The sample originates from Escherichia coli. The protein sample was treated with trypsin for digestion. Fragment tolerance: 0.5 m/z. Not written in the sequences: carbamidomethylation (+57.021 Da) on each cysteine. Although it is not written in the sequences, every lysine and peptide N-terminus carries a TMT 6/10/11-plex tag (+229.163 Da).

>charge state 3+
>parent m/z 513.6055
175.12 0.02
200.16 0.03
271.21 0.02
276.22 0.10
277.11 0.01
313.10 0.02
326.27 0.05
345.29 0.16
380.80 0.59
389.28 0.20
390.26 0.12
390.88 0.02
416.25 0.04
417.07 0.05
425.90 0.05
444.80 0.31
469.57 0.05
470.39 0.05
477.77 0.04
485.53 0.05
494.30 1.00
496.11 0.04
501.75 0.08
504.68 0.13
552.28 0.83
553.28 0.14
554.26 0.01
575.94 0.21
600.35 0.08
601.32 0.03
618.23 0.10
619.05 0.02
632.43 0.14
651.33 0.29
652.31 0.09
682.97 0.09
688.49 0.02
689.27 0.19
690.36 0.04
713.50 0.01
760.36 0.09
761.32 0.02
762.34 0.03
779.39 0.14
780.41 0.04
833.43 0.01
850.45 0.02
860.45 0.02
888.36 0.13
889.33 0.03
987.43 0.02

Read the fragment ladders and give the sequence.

For precursor m/z 513.6055 and charge 3+: neutral mass 1537.795 Da.

The y ions, taken from the C-terminus, build up from water plus a proton (19.018):
y1 175.12: +156.10 = R
y2 276.22: +101.10 = T
y3 389.28: +113.06 = L/I
y4 552.28: +163.00 = Y
y5 651.33: +99.05 = V
y6 779.39: +128.06 = Q
y7 850.45: +71.06 = A
Beyond the last y ion, up to the whole peptide (MH+): 688.35 = an open gap

b ions: N-terminus first, starting mass one proton (1.007):
b(n) 618.23: +617.22 = an open gap
b(n) 689.27: +71.04 = A
b(n) 760.36: +71.09 = A
b(n) 888.36: +128.00 = Q
b(n) 987.43: +99.07 = V

Result: <gap 617.22>AAQVYLTR, incomplete where a mass is shown. L is written for L/I.

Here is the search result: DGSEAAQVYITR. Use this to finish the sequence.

The gap of 617.22 is [TMT6plex]-DGSE, calculated 617.286.
Calculated mass 1537.794 Da; observed 1537.795 Da.

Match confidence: 0.99
Peak assignments: 175.12 is y1; 276.22 is y2; 389.28 is y3; 552.28 is y4; 651.33 is y5; 326.27 is y5^2+; 779.39 is y6; 850.45 is y7; 425.90 is y7^2+; 618.23 is b4; 689.27 is b5; 760.36 is b6; 380.80 is b6^2+; 888.36 is b7; 444.80 is b7^2+; 987.43 is b8; 494.30 is b8^2+; 575.94 is b9^2+; 632.43 is b10^2+; 682.97 is b11^2+; 762.34 is y6-NH3; 345.29 is b1 or b5^2+; 553.28 is y4 M+1; 619.05 is b4 M+1; 652.31 is y5 M+1; 690.36 is b5 M+1; 761.32 is b6 M+1; 780.41 is y6 M+1; 889.33 is b7 M+1